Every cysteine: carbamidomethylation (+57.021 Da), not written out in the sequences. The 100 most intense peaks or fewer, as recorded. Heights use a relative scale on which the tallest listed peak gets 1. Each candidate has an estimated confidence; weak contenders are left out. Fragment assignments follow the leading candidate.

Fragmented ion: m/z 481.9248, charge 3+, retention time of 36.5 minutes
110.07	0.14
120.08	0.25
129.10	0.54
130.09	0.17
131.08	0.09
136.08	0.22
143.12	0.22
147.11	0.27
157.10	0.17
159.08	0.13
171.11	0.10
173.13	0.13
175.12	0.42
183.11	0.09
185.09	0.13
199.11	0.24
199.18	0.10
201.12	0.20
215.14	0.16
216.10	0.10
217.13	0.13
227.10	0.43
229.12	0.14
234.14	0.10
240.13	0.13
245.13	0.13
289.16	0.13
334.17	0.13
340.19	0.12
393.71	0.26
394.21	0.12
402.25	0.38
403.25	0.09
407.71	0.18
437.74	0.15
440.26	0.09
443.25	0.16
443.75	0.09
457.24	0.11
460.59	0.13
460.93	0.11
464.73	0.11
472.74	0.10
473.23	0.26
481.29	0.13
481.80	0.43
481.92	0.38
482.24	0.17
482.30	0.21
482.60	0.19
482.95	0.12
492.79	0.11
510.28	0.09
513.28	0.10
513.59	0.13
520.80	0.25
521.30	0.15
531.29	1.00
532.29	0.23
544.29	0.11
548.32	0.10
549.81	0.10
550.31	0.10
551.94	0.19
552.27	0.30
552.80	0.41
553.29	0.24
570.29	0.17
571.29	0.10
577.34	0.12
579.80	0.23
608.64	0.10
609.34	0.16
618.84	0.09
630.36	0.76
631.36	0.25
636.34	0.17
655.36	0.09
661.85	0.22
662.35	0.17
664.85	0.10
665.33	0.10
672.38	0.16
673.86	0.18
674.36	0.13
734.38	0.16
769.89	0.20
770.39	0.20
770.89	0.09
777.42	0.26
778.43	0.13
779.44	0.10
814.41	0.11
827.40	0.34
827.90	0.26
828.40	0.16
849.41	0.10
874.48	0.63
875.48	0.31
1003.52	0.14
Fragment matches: immonium F at 120.08 | a2 at 157.10 | y1 at 175.12 | b2 at 185.09 | y2 at 289.16 | b6^2 at 334.17 | y3 at 402.25 | y3 13C at 403.25 | b7^2 at 407.71 | y7^2 at 437.74 | b8^2 at 457.24 | int. SQKE at 473.23 | precursor^3 at 481.92 | y4-H2O at 513.28 | y4 at 531.29 | y4 13C at 532.29 | b5-H2O at 552.27 | b5 at 570.29 | b5 13C at 571.29 | y5 at 630.36 | y5 13C at 631.36 | y11-H2O^2 at 664.85 | y11-NH3^2 at 665.33 | y11^2 at 673.86 | y11^2 13C at 674.36 | y6 at 777.42 | y6 13C at 778.43 | b7 at 814.41 | y7 at 874.48 | y7 13C at 875.48 | y8 at 1003.52
Sequences that fit: {"PSQKEPFVELNR": "confident"}
Modifications: none
Molecular formula: C64H102N18O20
Theoretical neutral mass: 1442.7518 Da
Precursor error: +0.5 ppm
From protein: E3 ubiquitin-protein transferase RMND5A (RMND5A, Q9H871)
Location: 148-159
Protein's organism: Homo sapiens
Order taken from the database: Q3-K4

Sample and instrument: Sample: Homo sapiens. Precursors were fragmented using HCD.